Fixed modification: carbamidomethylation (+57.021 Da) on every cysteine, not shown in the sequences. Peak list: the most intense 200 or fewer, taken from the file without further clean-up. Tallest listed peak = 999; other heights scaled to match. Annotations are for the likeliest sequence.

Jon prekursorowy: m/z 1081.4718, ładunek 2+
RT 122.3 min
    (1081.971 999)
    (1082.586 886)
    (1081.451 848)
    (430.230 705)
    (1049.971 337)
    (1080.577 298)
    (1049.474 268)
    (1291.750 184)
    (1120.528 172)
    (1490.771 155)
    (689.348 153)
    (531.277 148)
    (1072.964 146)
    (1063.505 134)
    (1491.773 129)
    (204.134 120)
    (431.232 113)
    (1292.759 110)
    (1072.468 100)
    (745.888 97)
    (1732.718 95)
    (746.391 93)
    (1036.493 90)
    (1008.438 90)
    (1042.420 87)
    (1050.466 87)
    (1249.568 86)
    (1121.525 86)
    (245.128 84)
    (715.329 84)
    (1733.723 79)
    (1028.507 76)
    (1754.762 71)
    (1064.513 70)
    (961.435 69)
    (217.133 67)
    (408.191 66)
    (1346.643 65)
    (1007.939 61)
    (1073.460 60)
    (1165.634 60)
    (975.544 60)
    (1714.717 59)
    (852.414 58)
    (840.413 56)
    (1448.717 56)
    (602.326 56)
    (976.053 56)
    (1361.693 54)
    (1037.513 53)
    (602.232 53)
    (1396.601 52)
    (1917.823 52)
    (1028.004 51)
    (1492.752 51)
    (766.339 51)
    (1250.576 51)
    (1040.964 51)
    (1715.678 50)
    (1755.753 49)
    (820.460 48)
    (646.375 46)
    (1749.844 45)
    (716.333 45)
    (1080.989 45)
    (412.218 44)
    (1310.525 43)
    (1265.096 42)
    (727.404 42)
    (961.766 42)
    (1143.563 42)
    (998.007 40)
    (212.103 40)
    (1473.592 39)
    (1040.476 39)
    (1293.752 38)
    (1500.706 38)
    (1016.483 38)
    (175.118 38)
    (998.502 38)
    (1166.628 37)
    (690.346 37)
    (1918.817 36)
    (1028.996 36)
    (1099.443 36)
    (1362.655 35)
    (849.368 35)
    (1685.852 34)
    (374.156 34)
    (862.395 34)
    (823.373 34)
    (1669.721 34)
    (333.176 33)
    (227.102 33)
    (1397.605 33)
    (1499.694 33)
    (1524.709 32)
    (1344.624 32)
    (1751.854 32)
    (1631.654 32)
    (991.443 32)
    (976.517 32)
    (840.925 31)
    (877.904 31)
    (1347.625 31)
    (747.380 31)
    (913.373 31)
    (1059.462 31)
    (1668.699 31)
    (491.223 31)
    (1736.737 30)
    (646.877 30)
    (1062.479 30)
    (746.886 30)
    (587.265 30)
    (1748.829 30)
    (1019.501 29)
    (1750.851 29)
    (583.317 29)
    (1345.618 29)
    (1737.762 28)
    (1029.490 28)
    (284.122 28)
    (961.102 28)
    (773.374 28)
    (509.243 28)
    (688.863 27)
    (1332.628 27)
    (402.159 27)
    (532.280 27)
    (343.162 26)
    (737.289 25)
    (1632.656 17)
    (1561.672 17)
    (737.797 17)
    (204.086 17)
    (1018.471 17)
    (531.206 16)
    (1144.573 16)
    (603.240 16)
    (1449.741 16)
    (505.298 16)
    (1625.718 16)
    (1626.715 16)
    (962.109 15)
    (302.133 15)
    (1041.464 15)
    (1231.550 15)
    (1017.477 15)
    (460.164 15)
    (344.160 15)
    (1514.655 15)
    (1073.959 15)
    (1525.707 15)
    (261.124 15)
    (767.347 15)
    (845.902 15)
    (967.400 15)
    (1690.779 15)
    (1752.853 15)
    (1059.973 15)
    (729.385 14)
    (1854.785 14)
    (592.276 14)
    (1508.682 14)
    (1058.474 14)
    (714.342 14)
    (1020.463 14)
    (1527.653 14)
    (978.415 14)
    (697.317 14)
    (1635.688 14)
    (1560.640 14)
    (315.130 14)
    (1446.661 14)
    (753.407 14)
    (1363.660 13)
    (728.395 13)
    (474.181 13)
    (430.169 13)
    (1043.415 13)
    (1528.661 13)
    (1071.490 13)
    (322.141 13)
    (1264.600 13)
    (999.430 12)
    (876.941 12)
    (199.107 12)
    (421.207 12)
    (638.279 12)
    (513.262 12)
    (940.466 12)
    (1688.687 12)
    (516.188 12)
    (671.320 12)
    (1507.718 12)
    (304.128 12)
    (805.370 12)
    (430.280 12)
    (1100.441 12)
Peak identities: 204.13 is y(2)+ | 333.18 is y(3)+ | 430.23 is y(4)+ | 531.28 is y(5)+ | 689.35 is y(7)+ | 852.41 is y(8)+ | 1063.51 is y(10)+ | 1120.53 is y(11)+ | 1249.57 is y(12)+ | 1396.60 is y(13)+ | 1754.76 is y(16)+ | 1917.82 is y(17)+ | 1007.94 is y(18)++ | 245.13 is b(2)+ | 408.19 is b(3)+ | 509.24 is b(4)+ | 638.28 is b(5)+ | 766.34 is b(6)+ | 913.37 is b(7)+ | 1042.42 is b(8)+ | 1099.44 is b(9)+ | 1310.53 is b(11)+ | 1473.59 is b(12)+ | 1560.64 is b(13)+ | 1631.65 is b(14)+ | 1732.72 is b(15)+ | 412.22 is y(4)-H2O+ | 513.26 is y(5)-H2O+ | 1231.55 is y(12)-H2O+ | 1635.69 is y(15)-H2O+ | 1736.74 is y(16)-H2O+ | 999.43 is y(18)-NH3++ | 491.22 is b(4)-H2O+ | 978.42 is b(8)-CH4SO+ | 1714.72 is b(15)-H2O+ | 1715.68 is b(15)-NH3+ | 217.13 is a(2)+ | 1049.47 is precursor-CH4SO++ | 1072.47 is precursor-H2O++ | 1072.96 is precursor-NH3++ | 199.11 is internal TP | 212.10 is internal PN | 227.10 is internal PE | 261.12 is internal PY | 284.12 is internal EGP | 304.13 is internal YSA-H2O | 322.14 is internal YSA | 431.23 is y(4)+ isotope | 532.28 is y(5)+ isotope | 690.35 is y(7)+ isotope | 767.35 is b(6)+ isotope | 1008.44 is y(18)++ isotope | 1043.42 is b(8)+ isotope | 1049.97 is precursor-CH4SO++ isotope | 1050.47 is precursor-CH4SO++ 2nd isotope | 1064.51 is y(10)+ isotope | 1073.46 is precursor-NH3++ isotope | 1073.96 is precursor-NH3++ 2nd isotope | 1100.44 is b(9)+ isotope | 1121.53 is y(11)+ isotope | 1250.58 is y(12)+ isotope | 1397.61 is y(13)+ isotope | 1632.66 is b(14)+ isotope | 1733.72 is b(15)+ isotope | 1755.75 is y(16)+ isotope | 1918.82 is y(17)+ isotope
Suggested sequence: FPYTT[Formyl]QM[Oxidation]EGPNYSATPEGK
Confidence: 0.85
Calculated monoisotopic mass: 2160.9310 Da
Bond coverage: 16 of 18
Precursor neutral mass: 2160.929 Da
Order not fixed by the main ion series: P10-N11, G18-K19

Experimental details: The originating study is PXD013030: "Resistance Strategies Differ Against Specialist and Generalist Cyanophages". Recorded for this sample: organism: Synechococcus; treatment: uninfected. Peptides were generated by digestion with trypsin. The instrument was Q Exactive, and the fragmentation method was HCD.